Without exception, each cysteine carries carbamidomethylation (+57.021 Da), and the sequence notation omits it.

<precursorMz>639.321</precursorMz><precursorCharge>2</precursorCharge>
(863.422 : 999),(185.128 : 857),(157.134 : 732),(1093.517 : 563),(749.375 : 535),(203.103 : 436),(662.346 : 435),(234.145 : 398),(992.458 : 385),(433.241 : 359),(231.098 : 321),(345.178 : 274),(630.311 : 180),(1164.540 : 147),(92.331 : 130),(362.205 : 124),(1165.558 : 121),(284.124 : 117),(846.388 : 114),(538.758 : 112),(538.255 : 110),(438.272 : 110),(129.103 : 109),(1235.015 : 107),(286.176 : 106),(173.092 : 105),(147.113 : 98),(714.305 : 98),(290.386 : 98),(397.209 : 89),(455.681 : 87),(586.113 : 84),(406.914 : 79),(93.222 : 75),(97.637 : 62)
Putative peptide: IATENSTQAQSK, probability 99%
PTMs: none; Molecular formula: C51H88N16O22; Monoisotopic mass: 1276.6259 Da; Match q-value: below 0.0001; From protein: Interferon-stimulated 20 kDa exonuclease-like 2 (Isg20l2, Q3U1G5); Location: 146-157; Protein's organism: Mus musculus
Labelled peaks:
(863.422 : 999) "y8",(185.128 : 857) "b2",(157.134 : 732) "a2",(1093.517 : 563) "y10",(749.375 : 535) "y7",(203.103 : 436) "internal-TE-CO",(662.346 : 435) "y6",(234.145 : 398) "y2",(992.458 : 385) "y9",(433.241 : 359) "y4",(231.098 : 321) "internal-TE",(345.178 : 274) "y3-NH3",(630.311 : 180) "prec-H2O^2+",(1164.540 : 147) "y11",(92.331 : 130) "?",(362.205 : 124) "y3",(1165.558 : 121) "?",(284.124 : 117) "?",(846.388 : 114) "y8-NH3",(538.758 : 112) "y10-H2O^2+ M+1",(538.255 : 110) "y10-H2O^2+",(438.272 : 110) "?",(129.103 : 109) "y1-H2O",(1235.015 : 107) "?",(286.176 : 106) "b3",(173.092 : 105) "internal-AT",(147.113 : 98) "y1",(714.305 : 98) "?",(290.386 : 98) "?",(397.209 : 89) "b4-H2O",(455.681 : 87) "?",(586.113 : 84) "?",(406.914 : 79) "?",(93.222 : 75) "?",(97.637 : 62) "?"

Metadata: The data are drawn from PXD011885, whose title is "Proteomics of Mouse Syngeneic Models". The sample under study is from Mus musculus. The sample: strain: LLCsr; tumor type: lung cancer; extract: membrane-enriched fraction. Peptides were generated by digestion with trypsin. The instrument in this experiment was Q Exactive; ions were fragmented by HCD.